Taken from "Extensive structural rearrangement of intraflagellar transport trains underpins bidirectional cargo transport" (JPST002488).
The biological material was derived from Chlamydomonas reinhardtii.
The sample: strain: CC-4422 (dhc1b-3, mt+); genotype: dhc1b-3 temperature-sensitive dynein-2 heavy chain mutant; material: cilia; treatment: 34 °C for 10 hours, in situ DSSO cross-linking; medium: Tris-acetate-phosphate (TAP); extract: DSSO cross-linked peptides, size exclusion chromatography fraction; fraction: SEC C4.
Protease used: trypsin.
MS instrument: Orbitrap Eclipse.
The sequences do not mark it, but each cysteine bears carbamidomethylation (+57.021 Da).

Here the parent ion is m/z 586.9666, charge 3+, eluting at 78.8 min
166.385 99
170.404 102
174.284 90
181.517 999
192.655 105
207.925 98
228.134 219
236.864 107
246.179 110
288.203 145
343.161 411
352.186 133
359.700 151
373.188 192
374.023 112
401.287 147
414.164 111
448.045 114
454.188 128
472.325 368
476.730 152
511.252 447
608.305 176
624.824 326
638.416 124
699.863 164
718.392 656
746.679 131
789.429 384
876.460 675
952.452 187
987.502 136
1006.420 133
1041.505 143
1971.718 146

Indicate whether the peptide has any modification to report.
No modifications to list.

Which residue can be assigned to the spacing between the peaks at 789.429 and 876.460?
gap=87.031; residue=serine (S); residue mass=87.032

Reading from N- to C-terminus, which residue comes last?
That is arginine (R).

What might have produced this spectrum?
AGVDPAPFQSAMDALIR
Certainty: 99%

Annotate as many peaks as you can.
  288.203 y2
  401.287 y3
  472.325 y4
  718.392 y6
  359.700 y6^2
  789.429 y7
  876.460 y8
  624.824 y11^2
  228.134 b3
  343.161 b4
  511.252 b6
  608.305 b7
  1041.505 b11
  987.502 y9-NH3
  699.863 y13-H2O^2
  952.452 b10-H2O
  373.188 int PFQ